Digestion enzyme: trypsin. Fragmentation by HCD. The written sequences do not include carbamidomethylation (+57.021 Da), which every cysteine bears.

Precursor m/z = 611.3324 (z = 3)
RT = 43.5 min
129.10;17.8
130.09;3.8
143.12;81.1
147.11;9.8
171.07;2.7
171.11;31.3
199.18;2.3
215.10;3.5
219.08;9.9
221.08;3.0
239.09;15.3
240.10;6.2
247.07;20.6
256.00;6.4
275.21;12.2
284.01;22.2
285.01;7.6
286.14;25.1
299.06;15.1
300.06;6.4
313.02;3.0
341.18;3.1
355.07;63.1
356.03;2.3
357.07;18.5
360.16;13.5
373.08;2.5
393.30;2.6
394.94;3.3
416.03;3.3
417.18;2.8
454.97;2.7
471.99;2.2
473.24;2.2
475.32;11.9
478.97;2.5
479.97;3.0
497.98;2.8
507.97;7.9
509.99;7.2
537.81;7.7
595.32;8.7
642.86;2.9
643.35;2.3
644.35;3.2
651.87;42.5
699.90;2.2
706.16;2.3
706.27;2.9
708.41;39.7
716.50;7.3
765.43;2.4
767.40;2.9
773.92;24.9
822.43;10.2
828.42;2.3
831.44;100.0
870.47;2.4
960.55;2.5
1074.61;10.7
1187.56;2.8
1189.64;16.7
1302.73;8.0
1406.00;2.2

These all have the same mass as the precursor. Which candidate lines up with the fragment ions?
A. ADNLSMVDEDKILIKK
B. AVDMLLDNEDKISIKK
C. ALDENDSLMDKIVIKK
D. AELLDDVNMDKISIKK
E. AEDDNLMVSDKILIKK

Select B (AVDMLLDNEDKISIKK). For the b and y ions, the match counts are 2 for A, 17 for B, 2 for C, 4 for D and 2 for E.

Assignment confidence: 0.99
Assigned peaks: 129.10 is y1-H2O; 130.09 is y1-NH3; 143.12 is a2; 147.11 is y1; 171.11 is b2; 215.10 is int VD; 219.08 is int DM-CO; 247.07 is int DM; 275.21 is y2; 286.14 is b3; 360.16 is int DML; 417.18 is b4; 473.24 is int DMLL; 475.32 is y4; 537.81 is y9^2; 595.32 is y10^2; 642.86 is y11-H2O^2; 643.35 is b6; 651.87 is y11^2; 699.90 is y12-NH3^2; 708.41 is y12^2; 716.50 is y6; 765.43 is y13-NH3^2; 773.92 is y13^2; 822.43 is y14-H2O^2; 831.44 is y14^2; 1074.61 is y9; 1189.64 is y10; 1302.73 is y11